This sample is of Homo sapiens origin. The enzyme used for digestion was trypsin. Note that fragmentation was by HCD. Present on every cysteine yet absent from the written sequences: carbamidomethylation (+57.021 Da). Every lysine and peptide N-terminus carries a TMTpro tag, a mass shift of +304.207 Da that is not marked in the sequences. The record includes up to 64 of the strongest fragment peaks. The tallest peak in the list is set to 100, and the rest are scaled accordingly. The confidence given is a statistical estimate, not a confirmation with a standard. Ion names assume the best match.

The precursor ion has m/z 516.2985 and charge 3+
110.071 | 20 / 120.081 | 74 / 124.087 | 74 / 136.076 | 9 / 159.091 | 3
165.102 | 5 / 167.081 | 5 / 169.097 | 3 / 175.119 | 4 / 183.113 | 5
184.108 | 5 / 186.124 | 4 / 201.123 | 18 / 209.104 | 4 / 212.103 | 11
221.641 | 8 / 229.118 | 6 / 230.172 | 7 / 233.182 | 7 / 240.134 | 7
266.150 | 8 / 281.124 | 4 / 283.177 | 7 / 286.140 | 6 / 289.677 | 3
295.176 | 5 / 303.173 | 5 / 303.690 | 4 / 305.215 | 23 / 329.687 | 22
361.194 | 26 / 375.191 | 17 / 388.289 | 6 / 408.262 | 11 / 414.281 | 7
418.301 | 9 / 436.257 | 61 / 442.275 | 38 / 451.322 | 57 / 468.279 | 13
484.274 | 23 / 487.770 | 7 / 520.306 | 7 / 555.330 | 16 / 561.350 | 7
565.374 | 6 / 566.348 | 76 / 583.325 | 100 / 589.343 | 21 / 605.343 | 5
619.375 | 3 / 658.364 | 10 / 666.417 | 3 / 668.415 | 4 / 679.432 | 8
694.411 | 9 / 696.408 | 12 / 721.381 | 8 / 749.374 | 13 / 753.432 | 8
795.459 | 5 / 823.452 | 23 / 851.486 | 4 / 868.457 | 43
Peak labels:
- b2, 583.325
- y2, 566.348
- imm F, 120.081
- b1, 436.257
- y1, 451.322
- b5, 868.457
- tag ion, 305.215
- int(DL-CO), 201.123
- a2, 555.330
- b3, 696.408
- a1, 408.262
- y3, 679.432
- b4, 753.432
- int(IGD), 286.140
- int(DL), 229.118
- y5, 851.486
- a3, 668.415
Suggested sequence: MFIGDLDK (99%)
Mods: only the fixed ones
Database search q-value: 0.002
Neutral mass: 1545.874 Da
Residues whose order the peaks leave open: none